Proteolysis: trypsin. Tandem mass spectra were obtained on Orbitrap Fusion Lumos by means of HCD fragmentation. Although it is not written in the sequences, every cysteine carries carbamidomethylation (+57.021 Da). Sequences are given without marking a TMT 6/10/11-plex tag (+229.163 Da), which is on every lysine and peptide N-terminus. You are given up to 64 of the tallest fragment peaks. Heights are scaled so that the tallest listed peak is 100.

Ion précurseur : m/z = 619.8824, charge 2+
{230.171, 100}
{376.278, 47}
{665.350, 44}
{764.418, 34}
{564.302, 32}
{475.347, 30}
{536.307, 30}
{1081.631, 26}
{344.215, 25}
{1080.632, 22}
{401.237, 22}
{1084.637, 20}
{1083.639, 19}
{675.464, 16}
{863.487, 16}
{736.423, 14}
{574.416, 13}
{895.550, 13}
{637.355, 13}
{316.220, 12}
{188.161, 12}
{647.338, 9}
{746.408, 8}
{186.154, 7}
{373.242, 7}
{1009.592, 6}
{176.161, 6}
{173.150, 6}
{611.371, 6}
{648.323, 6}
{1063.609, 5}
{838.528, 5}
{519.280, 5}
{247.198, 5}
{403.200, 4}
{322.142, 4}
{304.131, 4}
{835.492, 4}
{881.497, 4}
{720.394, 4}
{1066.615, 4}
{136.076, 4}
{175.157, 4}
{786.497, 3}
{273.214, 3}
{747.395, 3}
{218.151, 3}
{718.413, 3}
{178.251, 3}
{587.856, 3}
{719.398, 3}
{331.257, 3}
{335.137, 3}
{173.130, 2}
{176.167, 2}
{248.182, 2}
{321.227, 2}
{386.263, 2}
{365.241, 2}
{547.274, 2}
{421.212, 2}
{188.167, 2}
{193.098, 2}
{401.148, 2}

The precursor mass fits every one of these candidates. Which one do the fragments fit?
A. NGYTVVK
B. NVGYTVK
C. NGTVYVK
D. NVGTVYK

Selected: A, NGYTVVK. Matched b and y ions: 12 for A, 6 for B, 8 for C and 4 for D.

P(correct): 0.99
Peak annotations:
y(1) 376.278
y(2) 475.347
y(3) 574.416
y(4) 675.464
y(5) 838.528
y(6) 895.550
b(1) 344.215
b(2) 401.237
b(3) 564.302
b(4) 665.350
b(5) 764.418
b(6) 863.487
b(3)-NH3 547.274
b(4)-H2O 647.338
b(4)-NH3 648.323
b(5)-H2O 746.408
b(5)-NH3 747.395
a(1) 316.220
a(2) 373.242
a(3) 536.307
a(4) 637.355
a(5) 736.423
a(6) 835.492
precursor-NH3(2+) 611.371
internal-GYT-H2O 304.131
internal-GYT 322.142
internal-GYTV 421.212
Y immonium 136.076
whole tag 230.171